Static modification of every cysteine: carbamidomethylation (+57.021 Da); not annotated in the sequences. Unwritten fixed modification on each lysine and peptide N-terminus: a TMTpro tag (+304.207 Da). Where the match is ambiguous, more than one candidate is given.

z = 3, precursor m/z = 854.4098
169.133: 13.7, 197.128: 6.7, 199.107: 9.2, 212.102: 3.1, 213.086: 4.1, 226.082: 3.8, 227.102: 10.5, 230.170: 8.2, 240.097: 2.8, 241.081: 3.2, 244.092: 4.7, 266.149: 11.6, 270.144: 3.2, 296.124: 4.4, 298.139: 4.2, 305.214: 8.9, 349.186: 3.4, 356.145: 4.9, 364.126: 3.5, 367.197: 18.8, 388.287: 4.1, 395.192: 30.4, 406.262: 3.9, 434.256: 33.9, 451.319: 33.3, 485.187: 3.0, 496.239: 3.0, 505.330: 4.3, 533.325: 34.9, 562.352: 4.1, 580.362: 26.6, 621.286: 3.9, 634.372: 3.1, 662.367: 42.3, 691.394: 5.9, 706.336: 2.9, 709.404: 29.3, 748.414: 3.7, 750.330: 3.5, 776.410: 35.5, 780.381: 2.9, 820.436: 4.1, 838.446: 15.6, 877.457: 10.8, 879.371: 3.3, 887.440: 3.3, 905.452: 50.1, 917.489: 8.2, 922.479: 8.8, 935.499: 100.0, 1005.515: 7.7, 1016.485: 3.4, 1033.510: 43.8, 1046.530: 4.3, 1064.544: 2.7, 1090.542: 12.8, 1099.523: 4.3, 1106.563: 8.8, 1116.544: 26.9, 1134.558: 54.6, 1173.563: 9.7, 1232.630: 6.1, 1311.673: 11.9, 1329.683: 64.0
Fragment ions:
451.319: y1 +K
580.362: y2 +E
709.404: y3 +E
838.446: y4 +E
935.499: y5 +P
1064.544: y6 +E
434.256: b1 +E
533.325: b2 +V
662.367: b3 +E
776.410: b4 +N
905.452: b5 +E
1033.510: b6 +Q
1134.558: b7 +T
562.352: y2-18
691.394: y3-18
820.436: y4-18
917.489: y5-18
1046.530: y6-18
1232.630: y8-98
1329.683: y9-98
887.440: b5-18
1016.485: b6-17
1116.544: b7-18
406.262: a1
505.330: a2
634.372: a3
748.414: a4
877.457: a5
1005.515: a6
1106.563: a7
169.133: int(PV-28)
197.128: int(PV)
199.107: int(TP)
226.082: int(EN-18)
227.102: int(EP)
244.092: int(EN)
356.145: int(EPE)
364.126: int(PVS[Phospho])
485.187: int(EPEE)
305.214: intact tag
Putative peptide: EVENEQTPVS[Phospho]EPEEEK (prob. 0.99)
Mods: phosphorylation on S10
Monoisotopic mass: 2560.2079 Da
Explained intensity: 82%
Bond coverage: 13 of 15
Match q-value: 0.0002
Protein: Band 4.1-like protein 2 (Epb41l2, O70318)
Protein positions: 29-44
Species: Mus musculus
Observed mass: 2560.208 Da
Order taken from the database: P8-S10

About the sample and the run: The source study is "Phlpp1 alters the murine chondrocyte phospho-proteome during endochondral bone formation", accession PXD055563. Origin (species): Mus musculus. Recorded for this sample: material: chondrocytes; extract: phosphopeptide enriched (Fe-NTA); fraction: 11. For digestion, trypsin was used. Instrument: Orbitrap Fusion Lumos.